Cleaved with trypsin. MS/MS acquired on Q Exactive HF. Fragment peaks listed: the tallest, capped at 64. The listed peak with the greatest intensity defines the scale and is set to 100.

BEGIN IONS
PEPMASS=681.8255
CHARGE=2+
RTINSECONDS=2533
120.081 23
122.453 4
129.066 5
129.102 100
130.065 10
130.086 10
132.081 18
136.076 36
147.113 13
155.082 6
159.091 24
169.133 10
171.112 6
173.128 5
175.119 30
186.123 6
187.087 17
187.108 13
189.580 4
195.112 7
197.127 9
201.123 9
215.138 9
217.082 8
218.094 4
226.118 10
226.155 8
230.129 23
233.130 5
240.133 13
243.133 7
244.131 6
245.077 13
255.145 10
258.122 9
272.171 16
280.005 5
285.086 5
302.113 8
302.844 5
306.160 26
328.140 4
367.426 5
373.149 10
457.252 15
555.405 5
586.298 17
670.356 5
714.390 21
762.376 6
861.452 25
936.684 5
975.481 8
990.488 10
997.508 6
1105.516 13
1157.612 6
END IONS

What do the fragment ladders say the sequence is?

With m/z 681.8255 and charge 2+, the precursor has a neutral mass of 1361.636 Da.

In the y series, reading runs from the C-terminus and begins at water plus a proton (19.018):
y1 175.119: +156.101 = R
y2 272.171: +97.052 = P
y4 457.252: +185.081 = a mass that would fit A + N, or G + Q
y5 586.298: +129.046 = E
y6 714.390: +128.092 = K
y7 861.452: +147.062 = F
y8 990.488: +129.036 = E
y9 1105.516: +115.028 = D
Last y ion to MH+: 257.13 = a mass that would fit A + W, or E + K

Reading the b ions from the N-terminus, with a proton (1.007) as the start:
b2 258.122: +257.115 = a mass that would fit A + W, or E + Q
b3 373.149: +115.027 = D

Combined: [257.115]DEFKE[185.081]PR. These steps give only the mass of each gap.

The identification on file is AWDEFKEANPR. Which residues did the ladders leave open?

- AW: calculated 257.116, observed 257.115
- AN: calculated 185.080, observed 185.081
The whole peptide comes to 1361.636 Da, against 1361.636 measured.

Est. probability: 99%
Fragment ions: y1 = 175.12; y7 = 861.45; imm W = 159.09; a2 = 230.13; imm F = 120.08; y6 = 714.39; y5 = 586.30; y2 = 272.17; y4 = 457.25; y9 = 1105.52; y2-NH3 = 255.15; y8 = 990.49; b3 = 373.15; b2 = 258.12